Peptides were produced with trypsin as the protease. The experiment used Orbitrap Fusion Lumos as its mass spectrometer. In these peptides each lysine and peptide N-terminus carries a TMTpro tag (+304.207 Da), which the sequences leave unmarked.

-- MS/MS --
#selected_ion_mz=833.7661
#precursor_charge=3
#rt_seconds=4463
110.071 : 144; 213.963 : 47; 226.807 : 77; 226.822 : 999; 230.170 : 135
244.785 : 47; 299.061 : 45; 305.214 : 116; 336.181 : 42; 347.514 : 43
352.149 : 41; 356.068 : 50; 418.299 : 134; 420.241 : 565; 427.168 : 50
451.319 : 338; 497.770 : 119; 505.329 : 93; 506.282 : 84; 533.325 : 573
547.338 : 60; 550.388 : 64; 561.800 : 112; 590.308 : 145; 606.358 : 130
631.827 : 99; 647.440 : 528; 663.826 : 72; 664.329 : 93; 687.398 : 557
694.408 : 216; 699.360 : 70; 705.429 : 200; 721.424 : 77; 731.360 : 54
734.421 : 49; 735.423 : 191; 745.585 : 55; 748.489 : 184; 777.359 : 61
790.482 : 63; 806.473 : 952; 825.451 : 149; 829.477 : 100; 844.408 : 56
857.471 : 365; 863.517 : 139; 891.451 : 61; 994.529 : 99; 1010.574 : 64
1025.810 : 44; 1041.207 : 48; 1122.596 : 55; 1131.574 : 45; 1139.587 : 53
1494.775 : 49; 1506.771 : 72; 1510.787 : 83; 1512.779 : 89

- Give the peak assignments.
  451.319 y1+ +K; 550.388 y2+ +V; 647.440 y3+ +P; 748.489 y4+ +T; 863.517 y5+ +D; 1010.574 y6+ +F; 418.299 b1+ +L; 547.338 b2+ +E; 694.408 b3+ +F; 857.471 b4+ +Y; 994.529 b5+ +H; 497.770 b5++; 1122.596 b6+ +Q; 561.800 b6++; 590.308 b7++ +G; 663.826 b8++ +M[Oxidation]; 829.477 a4+; 110.071 Imm-H; 305.214 tag ion; 664.329 b8++ 13C

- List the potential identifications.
  LEFYHQGM[Oxidation]YFDTPVK, near certain

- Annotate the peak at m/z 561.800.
  Ion: b6++. m/z: 561.800. Corresponds to the first 6 residues (LEFYHQ), charge 2+.